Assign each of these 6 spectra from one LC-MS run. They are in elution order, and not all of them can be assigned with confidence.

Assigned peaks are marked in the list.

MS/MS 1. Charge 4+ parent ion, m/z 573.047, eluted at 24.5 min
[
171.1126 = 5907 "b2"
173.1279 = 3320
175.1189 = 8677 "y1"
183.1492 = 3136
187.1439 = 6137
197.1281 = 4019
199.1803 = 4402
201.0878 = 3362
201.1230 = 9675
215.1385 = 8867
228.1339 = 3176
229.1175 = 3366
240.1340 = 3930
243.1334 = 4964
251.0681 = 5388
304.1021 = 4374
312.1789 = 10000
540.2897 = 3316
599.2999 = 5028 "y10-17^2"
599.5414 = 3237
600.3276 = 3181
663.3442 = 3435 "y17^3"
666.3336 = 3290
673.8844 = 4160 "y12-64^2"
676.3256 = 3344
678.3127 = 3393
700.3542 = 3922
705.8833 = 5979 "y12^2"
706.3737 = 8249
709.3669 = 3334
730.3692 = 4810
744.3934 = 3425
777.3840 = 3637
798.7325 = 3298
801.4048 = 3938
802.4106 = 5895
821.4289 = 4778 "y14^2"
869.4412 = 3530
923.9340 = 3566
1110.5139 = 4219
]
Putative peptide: VAEAFQCKPVEGM[+15.9949]LSHQLKR picked at isotope +2 - weak, 50%

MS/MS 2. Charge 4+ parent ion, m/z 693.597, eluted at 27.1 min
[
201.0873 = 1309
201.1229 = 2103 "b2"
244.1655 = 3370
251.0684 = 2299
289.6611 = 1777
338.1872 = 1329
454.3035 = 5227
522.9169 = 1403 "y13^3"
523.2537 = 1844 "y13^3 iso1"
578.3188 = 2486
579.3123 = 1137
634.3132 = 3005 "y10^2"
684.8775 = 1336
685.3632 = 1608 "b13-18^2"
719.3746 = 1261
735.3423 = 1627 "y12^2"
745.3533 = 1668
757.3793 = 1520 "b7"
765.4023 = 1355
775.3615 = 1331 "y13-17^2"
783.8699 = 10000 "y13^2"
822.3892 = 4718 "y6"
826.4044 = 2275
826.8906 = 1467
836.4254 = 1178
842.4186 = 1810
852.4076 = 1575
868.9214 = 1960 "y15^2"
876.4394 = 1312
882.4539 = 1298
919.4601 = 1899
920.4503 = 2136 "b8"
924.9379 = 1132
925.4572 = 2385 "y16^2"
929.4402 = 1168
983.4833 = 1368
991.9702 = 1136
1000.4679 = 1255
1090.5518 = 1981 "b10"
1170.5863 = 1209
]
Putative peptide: LSDKQANYLGIPSDGPYKPSHYRY picked at isotope +2 - strong, 90%
Molecular formula: C126H185N33O38
Theoretical neutral mass: 2768.3558 Da

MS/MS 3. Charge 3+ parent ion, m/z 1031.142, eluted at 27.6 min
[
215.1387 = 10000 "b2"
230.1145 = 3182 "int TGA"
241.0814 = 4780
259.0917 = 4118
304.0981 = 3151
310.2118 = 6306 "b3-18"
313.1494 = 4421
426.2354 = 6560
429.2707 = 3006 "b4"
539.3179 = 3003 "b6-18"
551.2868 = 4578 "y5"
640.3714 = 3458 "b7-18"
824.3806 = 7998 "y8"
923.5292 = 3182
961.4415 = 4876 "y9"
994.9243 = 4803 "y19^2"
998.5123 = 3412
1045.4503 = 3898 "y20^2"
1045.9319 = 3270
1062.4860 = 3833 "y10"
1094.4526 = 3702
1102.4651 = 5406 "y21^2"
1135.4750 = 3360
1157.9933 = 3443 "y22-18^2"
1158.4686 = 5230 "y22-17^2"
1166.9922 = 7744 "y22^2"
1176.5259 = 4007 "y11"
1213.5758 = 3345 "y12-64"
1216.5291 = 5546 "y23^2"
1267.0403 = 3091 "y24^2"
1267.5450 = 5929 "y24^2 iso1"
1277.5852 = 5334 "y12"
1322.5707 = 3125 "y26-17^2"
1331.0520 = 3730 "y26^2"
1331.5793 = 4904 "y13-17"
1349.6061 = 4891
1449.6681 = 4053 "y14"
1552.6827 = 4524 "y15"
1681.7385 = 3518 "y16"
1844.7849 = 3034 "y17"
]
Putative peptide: LTITGATVENTGSYECTATNTHGTDM[+15.9949]GLSK picked at isotope +2 - strong, 90%
From protein: Sushi, von Willebrand factor type A, EGF and pentraxin domain-containing protein 1-like (PMEA_00012346, A0AAU9WU56)

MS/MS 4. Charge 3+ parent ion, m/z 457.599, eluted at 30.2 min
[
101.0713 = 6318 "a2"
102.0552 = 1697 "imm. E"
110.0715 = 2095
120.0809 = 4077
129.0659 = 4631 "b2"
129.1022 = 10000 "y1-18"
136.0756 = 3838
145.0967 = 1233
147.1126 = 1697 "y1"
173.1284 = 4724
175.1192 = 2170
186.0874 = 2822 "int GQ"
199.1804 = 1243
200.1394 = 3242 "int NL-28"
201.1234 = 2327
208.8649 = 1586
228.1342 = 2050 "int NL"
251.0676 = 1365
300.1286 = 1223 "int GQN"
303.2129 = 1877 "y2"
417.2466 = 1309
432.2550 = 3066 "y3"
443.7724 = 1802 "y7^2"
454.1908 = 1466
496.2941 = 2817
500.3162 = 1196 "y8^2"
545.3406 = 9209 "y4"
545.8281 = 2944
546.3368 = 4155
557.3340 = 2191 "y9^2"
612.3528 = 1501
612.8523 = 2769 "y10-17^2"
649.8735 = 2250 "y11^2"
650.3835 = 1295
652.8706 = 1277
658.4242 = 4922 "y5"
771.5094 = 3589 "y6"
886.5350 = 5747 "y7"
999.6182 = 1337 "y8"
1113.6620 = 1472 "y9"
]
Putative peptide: AGQNLDLLLERK picked at isotope +1 - very strong, 99%
Molecular formula: C59H104N18O19
Theoretical neutral mass: 1368.7725 Da

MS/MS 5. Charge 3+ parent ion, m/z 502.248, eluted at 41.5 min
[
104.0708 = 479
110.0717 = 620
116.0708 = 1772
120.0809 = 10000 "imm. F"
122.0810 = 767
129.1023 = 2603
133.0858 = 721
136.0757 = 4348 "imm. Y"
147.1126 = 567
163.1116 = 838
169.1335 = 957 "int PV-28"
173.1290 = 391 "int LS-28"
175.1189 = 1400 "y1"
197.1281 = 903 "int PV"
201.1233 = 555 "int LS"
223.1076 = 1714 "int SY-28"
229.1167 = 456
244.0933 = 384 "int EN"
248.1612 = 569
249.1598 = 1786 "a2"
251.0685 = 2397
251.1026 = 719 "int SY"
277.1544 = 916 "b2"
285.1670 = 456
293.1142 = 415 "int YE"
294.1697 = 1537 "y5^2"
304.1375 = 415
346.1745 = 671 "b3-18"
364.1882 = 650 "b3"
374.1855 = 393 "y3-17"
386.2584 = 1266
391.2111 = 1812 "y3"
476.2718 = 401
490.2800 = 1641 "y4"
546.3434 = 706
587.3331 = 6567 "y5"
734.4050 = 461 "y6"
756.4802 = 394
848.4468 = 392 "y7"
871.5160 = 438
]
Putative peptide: YLSYENFPVLCR picked at isotope +1 - strong, 90%

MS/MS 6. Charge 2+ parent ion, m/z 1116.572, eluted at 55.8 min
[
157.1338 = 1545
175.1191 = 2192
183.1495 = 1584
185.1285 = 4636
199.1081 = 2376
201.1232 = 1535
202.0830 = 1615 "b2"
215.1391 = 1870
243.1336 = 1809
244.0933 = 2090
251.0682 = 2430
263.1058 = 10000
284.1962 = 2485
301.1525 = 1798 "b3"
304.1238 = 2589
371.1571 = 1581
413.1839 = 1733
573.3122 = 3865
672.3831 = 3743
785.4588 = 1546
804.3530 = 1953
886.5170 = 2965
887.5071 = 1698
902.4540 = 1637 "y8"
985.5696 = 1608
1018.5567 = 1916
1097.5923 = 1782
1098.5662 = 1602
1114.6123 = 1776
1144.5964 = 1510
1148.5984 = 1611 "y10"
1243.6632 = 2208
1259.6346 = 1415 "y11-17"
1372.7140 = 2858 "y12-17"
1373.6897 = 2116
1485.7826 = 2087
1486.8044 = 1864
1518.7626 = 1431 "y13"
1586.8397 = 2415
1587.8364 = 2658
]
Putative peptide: SNVLADIELQFVSDELDPVK picked at isotope +1 - weak, 60%

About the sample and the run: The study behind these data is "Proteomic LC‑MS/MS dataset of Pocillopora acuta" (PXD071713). Organism of origin: Pocillopora acuta. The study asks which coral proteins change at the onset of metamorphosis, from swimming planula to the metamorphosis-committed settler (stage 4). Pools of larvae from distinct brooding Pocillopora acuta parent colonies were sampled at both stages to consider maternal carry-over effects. Experimental condition: material: whole larvae (pool of 10); time: planula larva. Peptides were produced with trypsin as the protease. Data were collected with HCD fragmentation on Q Exactive HF.